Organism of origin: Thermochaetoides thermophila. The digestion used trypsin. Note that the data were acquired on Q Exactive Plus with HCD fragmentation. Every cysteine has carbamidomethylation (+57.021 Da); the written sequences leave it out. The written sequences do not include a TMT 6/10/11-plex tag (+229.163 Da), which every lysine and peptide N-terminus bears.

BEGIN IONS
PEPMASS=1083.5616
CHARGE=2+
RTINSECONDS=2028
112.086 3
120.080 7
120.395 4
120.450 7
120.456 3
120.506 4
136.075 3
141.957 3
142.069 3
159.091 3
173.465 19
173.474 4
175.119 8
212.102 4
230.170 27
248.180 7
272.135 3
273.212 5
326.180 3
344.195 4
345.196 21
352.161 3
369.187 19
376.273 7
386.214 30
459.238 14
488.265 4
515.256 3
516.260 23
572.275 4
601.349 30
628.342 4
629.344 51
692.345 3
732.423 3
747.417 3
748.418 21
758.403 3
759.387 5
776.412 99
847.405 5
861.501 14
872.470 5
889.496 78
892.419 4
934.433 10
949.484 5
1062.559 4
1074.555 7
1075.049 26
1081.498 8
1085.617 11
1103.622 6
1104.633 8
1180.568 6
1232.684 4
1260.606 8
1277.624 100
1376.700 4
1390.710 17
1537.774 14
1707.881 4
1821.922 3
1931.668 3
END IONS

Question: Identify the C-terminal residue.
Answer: R = arginine.

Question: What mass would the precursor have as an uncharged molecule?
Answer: Neutral mass: 2165.109 Da; formula: (m/z − 1.00728) × 2.

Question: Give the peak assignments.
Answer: y1 +R = 175.119, y3 +PN = 386.214, y4 +E = 515.256, y5 +G = 572.275, y7 +FQ = 847.405, y8 +S = 934.433, y9 +F = 1081.498, y10 +V = 1180.568, y11 +P = 1277.624, y12 +I = 1390.710, y13 +F = 1537.774, y15 +GL = 1707.881, y16 +N = 1821.922, b1 +D = 345.196, b2 +N = 459.238, b3 +G = 516.260, b4 +L = 629.344, b5 +F = 776.412, b6 +I = 889.496, b8 +PV = 1085.617, b9 +F = 1232.684, y2-NH3 = 272.135, y3-NH3 = 369.187, y11-NH3 = 1260.606, b5-H2O = 758.403, b5-NH3 = 759.387, b6-NH3 = 872.470, a3 = 488.265, a4 = 601.349, a5 = 748.418, a6 = 861.501, p-H2O^2+ = 1074.555, p-NH3^2+ = 1075.049, internal PN = 212.102, internal PVF = 344.195, imm. R-NH3 = 112.086, imm. F = 120.080, intact tag = 230.170

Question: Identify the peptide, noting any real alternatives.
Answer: DNGLFIPVFSFQGEPNR (confident)

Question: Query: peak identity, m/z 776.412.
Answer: For m/z 776.412, the assignment is b5: the first 5 residues (DNGLF), charge 1+.

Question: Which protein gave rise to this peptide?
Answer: ubiquitinyl hydrolase 1 (CTHT_0061210, G0SF90, Chaetomium thermophilum), residues 1087 to 1103.